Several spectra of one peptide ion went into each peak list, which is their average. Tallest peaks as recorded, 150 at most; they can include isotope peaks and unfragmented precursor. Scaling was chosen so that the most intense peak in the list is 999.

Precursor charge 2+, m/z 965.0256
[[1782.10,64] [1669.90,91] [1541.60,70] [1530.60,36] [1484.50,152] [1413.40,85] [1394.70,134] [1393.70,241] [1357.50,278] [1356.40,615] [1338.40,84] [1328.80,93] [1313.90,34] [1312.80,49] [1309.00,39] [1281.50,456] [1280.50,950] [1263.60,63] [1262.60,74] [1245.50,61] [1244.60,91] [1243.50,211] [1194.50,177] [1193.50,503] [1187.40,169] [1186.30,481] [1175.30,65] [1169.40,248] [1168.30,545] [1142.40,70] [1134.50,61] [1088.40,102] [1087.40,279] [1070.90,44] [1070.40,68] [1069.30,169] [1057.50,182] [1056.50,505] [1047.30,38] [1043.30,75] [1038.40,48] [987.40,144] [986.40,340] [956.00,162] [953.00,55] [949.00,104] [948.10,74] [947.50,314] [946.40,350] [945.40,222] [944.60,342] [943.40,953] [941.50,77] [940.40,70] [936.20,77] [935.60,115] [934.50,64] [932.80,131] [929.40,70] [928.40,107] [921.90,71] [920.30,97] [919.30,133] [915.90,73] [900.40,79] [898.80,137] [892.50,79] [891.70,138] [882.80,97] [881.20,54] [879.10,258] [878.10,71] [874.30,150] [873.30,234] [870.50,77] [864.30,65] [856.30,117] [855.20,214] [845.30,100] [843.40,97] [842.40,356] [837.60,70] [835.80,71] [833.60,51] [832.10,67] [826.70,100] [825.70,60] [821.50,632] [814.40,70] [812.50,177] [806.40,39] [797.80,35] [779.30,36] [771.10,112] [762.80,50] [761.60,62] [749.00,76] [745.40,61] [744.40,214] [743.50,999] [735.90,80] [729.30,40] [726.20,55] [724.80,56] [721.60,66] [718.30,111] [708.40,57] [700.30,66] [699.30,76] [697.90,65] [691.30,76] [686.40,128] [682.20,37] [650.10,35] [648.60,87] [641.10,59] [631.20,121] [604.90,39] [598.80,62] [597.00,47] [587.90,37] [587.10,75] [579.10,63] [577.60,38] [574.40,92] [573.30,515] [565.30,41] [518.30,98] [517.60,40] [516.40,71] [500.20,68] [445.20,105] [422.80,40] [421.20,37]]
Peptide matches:
#1 TADTFISHLTVGIGAGQLK	99%
Elemental formula: C86H141N23O27; Calculated mass: 1928.0367 Da
Explained peaks: 445.20 (y4) | 573.30 (y6) | 574.40 (y6+i) | 631.20 (b6-H2O) | 686.40 (y7) | 718.30 (b7-H2O) | 726.20 (y8-NH3) | 743.50 (y8) | 744.40 (y8+i) | 812.50 (y16-H2O^2) | 821.50 (y16^2) | 842.40 (y9) | 843.40 (y9+i) | 845.30 (a8) | 855.20 (b8-H2O) | 856.30 (b8-H2O+i) | 873.30 (b8) | 874.30 (b8+i) | 879.10 (y17^2) | 943.40 (y10) | 944.60 (y10+i) | 956.00 (prec-H2O^2) | 986.40 (b9) | 987.40 (b9+i) | 1038.40 (y11-H2O) | 1056.50 (y11) | 1057.50 (y11+i) | 1087.40 (b10) | 1088.40 (b10+i) | 1193.50 (y12) | 1194.50 (y12+i) | 1243.50 (b12) | 1244.60 (b12+i) | 1262.60 (y13-H2O) | 1280.50 (y13) | 1281.50 (y13+i) | 1393.70 (y14) | 1394.70 (y14+i) | 1484.50 (b15) | 1541.60 (b16)

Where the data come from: The analysed material came from Schizosaccharomyces pombe. Which fragmentation method? CID. Fragment tolerance: 0.5 m/z.